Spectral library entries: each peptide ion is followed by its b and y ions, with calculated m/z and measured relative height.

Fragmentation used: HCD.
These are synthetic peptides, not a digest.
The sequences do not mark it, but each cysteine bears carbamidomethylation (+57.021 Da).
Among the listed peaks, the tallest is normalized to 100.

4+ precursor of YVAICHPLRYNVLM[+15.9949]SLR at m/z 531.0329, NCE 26
263.14 9 b(2)
505.61 1 y(12)+++
522.27 2 y(4)
558.96 6 y(13)+++
596.65 6 y(14)+++
620.33 100 y(15)+++
635.35 1 y(5)
653.35 16 y(16)+++
689.39 9 y(11)++
757.92 4 y(12)++
837.93 4 y(13)++

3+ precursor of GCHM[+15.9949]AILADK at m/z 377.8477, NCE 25
147.11 19 y(1)
223.63 7 y(4)++
251.58 2 b(4)++
262.14 33 y(2)
287.10 11 b(5)++
333.18 48 y(3)
343.64 6 b(6)++
355.12 6 b(3)
446.26 100 y(4)
457.74 6 y(8)++
502.15 9 b(4)
537.76 3 y(9)++
559.34 9 y(5)
573.19 46 b(5)
630.38 2 y(6)
686.27 12 b(6)

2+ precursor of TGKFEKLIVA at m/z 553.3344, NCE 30
159.08 15 b(2)
189.12 98 y(2)
287.17 25 b(3)
302.21 5 y(3)
346.19 5 b(6)++
402.73 40 b(7)++
434.24 20 b(4)
459.28 100 b(8)++
474.30 30 y(8)++
502.81 15 y(9)++
508.81 70 b(9)++
543.39 10 y(5)
563.28 30 b(5)
672.43 12 y(6)
691.38 27 b(6)
804.46 55 b(7)
819.50 25 y(7)
917.55 80 b(8)
947.59 2 y(8)
1016.61 5 b(9)

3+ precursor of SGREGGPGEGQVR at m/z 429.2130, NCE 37
145.06 1 b(2)
175.12 32 y(1)
274.19 14 y(2)
301.16 7 b(3)
371.70 3 y(7)++
402.25 7 y(3)
430.20 3 b(4)
459.27 66 y(4)
487.23 5 b(5)
544.25 100 b(6)
571.29 3 y(11)++
588.31 24 y(5)
599.80 4 y(12)++
645.33 59 y(6)
698.32 24 b(8)
742.38 1 y(7)
827.36 1 b(9)

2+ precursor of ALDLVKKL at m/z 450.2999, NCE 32
132.10 40 y(1)
185.13 56 b(2)
260.20 50 y(2)
300.16 63 b(3)
300.73 7 y(5)++
358.24 28 y(6)++
388.29 54 y(3)
413.24 9 b(4)
414.78 22 y(7)++
487.36 35 y(4)
512.31 6 b(5)
600.44 34 y(5)
715.47 100 y(6)
828.56 6 y(7)

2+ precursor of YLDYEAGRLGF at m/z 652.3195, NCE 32
166.09 20 y(1)
223.11 3 y(2)
277.15 20 b(2)
392.18 29 b(3)
492.29 3 y(4)
549.31 21 y(5)
620.35 47 y(6)
749.39 38 y(7)
912.46 47 y(8)
968.45 3 b(8)
1027.48 100 y(9)
1138.55 3 b(10)
1140.57 10 y(10)

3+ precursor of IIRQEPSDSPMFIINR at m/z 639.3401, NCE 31
175.12 8 y(1)
227.18 3 b(2)
289.16 8 y(2)
369.22 3 b(6)++
383.28 3 b(3)
402.25 37 y(3)
445.75 36 y(7)++
470.25 9 b(8)++
489.27 7 y(8)++
511.34 6 b(4)
513.76 10 b(9)++
515.33 44 y(4)
562.29 11 b(10)++
640.38 38 b(5)
662.40 100 y(5)
793.44 53 y(6)
824.46 9 b(7)
845.42 6 y(14)++
890.49 67 y(7)
901.96 3 y(15)++
939.49 49 b(8)
977.52 15 y(8)
1026.52 51 b(9)
1092.55 7 y(9)
1179.58 3 y(10)
1254.61 8 b(11)